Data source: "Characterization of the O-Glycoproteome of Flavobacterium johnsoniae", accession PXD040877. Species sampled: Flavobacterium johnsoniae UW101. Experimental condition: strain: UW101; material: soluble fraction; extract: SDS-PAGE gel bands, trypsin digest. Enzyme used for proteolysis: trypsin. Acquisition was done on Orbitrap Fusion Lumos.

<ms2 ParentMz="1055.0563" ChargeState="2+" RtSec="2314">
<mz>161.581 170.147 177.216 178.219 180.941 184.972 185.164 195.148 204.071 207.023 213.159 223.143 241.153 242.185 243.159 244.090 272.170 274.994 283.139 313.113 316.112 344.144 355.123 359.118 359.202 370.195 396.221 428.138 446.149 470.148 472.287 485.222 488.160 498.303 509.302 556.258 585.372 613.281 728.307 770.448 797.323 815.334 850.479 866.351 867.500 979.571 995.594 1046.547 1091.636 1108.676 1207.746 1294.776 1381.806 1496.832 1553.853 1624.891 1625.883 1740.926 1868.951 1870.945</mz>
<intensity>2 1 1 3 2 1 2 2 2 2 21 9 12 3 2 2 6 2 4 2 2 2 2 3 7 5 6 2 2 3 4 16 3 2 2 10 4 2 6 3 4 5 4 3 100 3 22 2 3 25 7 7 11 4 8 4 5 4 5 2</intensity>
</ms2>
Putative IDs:
  [+42.0106]-VVEDAGDSSVLKPGQIISPR (0.90)
Mods: acetylation on the N-terminus; Mass error: -6.3 ppm; Matched intensity: 86%; Cleavages seen: 16 of 19; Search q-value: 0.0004; Protein match: DNA-directed RNA polymerase subunit beta' (rpoC, A5FIJ4); Species: Flavobacterium johnsoniae; Neutral mass: 2108.098 Da; Residues the ladder does not order: V1-V2, G14-Q15, P19-R20
Fragment ions: 213.159 = a2; 223.143 = b2-18; 241.153 = b2; 242.185 = int. LK; 244.090 = int. DAG; 272.170 = y2; 283.139 = int. PGQ; 316.112 = int. EDA; 344.144 = int. VED; 359.118 = int. DAGD; 359.202 = y3; 370.195 = b3; 396.221 = int. PGQI; 472.287 = y4; 485.222 = b4; 509.302 = int. PGQII; 556.258 = b5; 585.372 = y5; 613.281 = b6; 728.307 = b7; 770.448 = y7; 797.323 = b8-18; 815.334 = b8; 850.479 = y8-17; 867.500 = y8; 995.594 = y9; 1046.547 = precursor-17(2+); 1108.676 = y10; 1207.746 = y11; 1294.776 = y12; 1381.806 = y13; 1496.832 = y14; 1553.853 = y15; 1624.891 = y16; 1625.883 = y16 M+1; 1868.951 = y18